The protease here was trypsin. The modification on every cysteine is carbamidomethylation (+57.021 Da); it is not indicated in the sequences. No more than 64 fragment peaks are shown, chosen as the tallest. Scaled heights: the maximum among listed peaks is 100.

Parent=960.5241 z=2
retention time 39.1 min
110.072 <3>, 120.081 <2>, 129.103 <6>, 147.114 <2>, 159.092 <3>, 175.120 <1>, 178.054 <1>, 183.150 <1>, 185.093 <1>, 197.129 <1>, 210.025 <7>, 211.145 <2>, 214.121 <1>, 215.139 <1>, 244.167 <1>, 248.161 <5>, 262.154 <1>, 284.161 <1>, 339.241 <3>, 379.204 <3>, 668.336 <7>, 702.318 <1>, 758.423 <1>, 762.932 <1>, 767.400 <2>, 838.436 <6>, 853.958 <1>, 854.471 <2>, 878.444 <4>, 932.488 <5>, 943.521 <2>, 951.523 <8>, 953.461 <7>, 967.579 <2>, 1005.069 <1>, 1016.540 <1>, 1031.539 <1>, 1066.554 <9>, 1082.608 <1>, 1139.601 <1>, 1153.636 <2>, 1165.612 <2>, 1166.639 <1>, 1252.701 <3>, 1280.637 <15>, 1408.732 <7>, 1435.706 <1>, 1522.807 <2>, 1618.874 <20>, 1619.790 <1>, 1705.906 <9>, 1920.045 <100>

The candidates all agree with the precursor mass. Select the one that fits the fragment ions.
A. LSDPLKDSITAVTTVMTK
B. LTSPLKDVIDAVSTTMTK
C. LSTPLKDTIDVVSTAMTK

Pick B, LTSPLKDVIDAVSTTMTK.

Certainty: almost certain
Ions assigned:
1920.045,parent+
1618.874,y15+
1280.637,y12+
1066.554,y10+
1705.906,y16+
951.523,parent-H2O++
953.461,y9+
1408.732,y13+
668.336,y6+
129.103,y1-H2O+
838.436,y8+
248.161,y2+
1252.701,b12+
339.241,PLK internal
379.204,y3+
147.114,y1+
211.145,PL internal
1165.612,y11+
967.579,b9+
767.400,y7+
1153.636,b11+
183.150,PL-CO internal
185.093,SP internal
197.129,b2-H2O+
284.161,b3-H2O+
215.139,b2+
1082.608,b10+